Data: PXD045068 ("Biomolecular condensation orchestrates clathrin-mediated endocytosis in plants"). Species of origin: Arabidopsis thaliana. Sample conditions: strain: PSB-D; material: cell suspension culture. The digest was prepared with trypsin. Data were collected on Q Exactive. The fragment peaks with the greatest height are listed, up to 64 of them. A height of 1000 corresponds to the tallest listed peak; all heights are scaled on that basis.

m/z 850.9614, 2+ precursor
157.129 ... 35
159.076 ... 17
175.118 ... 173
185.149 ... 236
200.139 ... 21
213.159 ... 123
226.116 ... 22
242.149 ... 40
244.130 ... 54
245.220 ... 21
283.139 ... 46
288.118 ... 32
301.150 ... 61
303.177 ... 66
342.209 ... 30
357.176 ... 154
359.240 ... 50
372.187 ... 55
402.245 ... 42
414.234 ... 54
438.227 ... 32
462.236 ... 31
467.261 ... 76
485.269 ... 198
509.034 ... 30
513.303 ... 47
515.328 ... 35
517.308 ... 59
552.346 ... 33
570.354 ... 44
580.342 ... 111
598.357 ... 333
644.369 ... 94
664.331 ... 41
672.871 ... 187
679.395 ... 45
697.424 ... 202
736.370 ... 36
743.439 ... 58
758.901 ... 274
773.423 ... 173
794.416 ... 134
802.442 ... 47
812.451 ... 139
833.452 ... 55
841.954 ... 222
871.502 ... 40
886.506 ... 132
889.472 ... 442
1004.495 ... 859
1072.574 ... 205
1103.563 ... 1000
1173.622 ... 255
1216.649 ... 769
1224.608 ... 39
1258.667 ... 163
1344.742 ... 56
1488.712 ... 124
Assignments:
ion	m/z
y1	175.118
y3	359.240
y7	802.442
y8	889.472
y9	1004.495
y10	1103.563
y11	1216.649
y12	1344.742
y12++	672.871
y14++	758.901
y15++	794.416
b3	242.149
b4	357.176
b5	485.269
b6	598.357
b7	697.424
b8	812.451
y3-NH3	342.209
b5-H2O	467.261
b6-H2O	580.342
prec-H2O++	841.954
int(DK)	244.130
int(GDK)	301.150
int(AGDK)	372.187
int(GDKL)	414.234
Top hit: LAGDKLVDSENSLAIR
Conf.: 0.99
Precursor mass error: -1.3 ppm
Intensity explained: 70%
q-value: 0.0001
Measured neutral mass: 1699.908 Da
Order not fixed by the main ion series: E10-L13, A14-I15
Further peaks fit a co-eluting peptide: VLEGETGEIQQTIQR/2 at m/z 850.94, with b2 213.159, y2 303.177, y4 517.308, y6 773.423, y7 886.506, y9 1072.574, y10 1173.622